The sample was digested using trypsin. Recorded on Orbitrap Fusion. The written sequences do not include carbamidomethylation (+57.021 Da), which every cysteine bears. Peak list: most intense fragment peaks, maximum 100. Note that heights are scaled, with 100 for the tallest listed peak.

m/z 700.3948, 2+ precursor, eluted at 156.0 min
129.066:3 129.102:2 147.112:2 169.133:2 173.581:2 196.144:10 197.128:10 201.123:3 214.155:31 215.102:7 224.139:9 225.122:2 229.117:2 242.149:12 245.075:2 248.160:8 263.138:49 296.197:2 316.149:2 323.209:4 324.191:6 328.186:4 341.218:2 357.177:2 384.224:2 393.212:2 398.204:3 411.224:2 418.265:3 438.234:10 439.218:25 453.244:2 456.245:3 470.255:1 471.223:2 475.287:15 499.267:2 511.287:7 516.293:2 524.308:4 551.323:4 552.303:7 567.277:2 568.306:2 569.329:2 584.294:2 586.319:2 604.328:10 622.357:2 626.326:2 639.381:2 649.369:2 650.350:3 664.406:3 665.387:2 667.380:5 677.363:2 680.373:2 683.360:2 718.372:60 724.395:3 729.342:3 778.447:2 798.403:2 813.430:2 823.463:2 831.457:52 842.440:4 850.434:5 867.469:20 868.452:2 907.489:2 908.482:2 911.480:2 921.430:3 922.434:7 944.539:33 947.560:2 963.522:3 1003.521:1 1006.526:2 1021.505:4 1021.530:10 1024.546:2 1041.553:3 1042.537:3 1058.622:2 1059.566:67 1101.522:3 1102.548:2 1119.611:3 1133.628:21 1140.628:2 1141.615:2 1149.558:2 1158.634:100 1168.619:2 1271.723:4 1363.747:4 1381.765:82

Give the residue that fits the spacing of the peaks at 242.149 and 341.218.
gap=99.069; residue=valine (V); residue mass=99.068

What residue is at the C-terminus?
It is lysine (K).

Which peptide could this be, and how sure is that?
{"QIVDLINEGGITK": "99%"}

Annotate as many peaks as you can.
{"y11": 1158.634, "y10": 1059.566, "y7": 718.372, "y8": 831.457, "y9": 944.539, "a2": 214.155, "b4-NH3": 439.218, "y5": 475.287, "b2": 242.149, "b4-H2O": 438.234, "y6": 604.328, "b10-H2O": 1021.530, "b2-H2O": 224.139, "y2": 248.160, "b5-NH3": 552.303, "int VD": 215.102, "b3-NH3": 324.191, "b5-H2O": 551.323, "int IVD": 328.186, "b3-H2O": 323.209, "y12": 1271.723, "b6-H2O": 664.406, "y4": 418.265, "b4": 456.245, "y10-H2O": 1041.553, "int DL-CO": 201.123, "y10-NH3": 1042.537, "y1": 147.112, "y11-NH3": 1141.615, "y11-H2O": 1140.628, "b3": 341.218, "y1-H2O": 129.102, "int DL": 229.117, "b2-NH3": 225.122, "b8-H2O": 907.489, "b5": 569.329, "y6-H2O": 586.319, "b7-H2O": 778.447, "b6-NH3": 665.387, "int INE": 357.177}

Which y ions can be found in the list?
y1, y2, y4, y5, y6, y7, y8, y9, y10, y11 and y12.

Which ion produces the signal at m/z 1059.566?
It is y10 at m/z 1059.566: the last 10 residues (DLINEGGITK), charge 1+.

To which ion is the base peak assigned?
The peak at m/z 1158.634 is assigned to y11, which represents the last 11 residues (VDLINEGGITK), charge 1+.